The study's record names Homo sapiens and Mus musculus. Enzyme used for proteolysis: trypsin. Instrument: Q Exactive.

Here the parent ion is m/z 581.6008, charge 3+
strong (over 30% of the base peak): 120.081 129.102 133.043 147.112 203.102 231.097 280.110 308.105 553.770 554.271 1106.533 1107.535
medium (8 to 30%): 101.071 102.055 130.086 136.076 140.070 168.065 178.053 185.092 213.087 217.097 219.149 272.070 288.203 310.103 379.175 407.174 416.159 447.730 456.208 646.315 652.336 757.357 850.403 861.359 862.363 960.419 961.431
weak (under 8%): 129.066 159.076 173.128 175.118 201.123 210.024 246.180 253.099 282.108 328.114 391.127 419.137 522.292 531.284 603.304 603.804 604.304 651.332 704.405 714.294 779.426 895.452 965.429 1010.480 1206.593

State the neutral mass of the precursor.
Take the m/z, subtract 1.00728, multiply what remains by 3, and you get 1741.781 Da.

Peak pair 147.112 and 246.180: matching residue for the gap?
Gap 99.068: valine (V), residue mass 99.068.

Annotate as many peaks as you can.
imm E = 102.055, imm F = 120.081, y(1)-H2O = 129.102, y(1)-NH3 = 130.086, imm C(cam) = 133.043, y(1) = 147.112, a(2) = 203.102, b(2)-H2O = 213.087, b(2) = 231.097, y(2) = 246.180, int(PDD) = 328.114, b(3) = 391.127, int(C(cam)FV) = 407.174, y(7)(2+) = 447.730, int(PDDK) = 456.208, y(4) = 522.292, y(9)(2+) = 553.770, y(10)(2+) = 603.304, y(10)(2+) M+1 = 603.804, y(10)(2+) M+2 = 604.304, y(5) = 651.332, int(PDDKEE) = 714.294, y(6) = 779.426, y(9) = 1106.533

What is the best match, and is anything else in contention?
  TEC(cam)FVPDDKEEFVK (99%)

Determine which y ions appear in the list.
y1, y2, y4, y5, y6, y7, y9 and y10.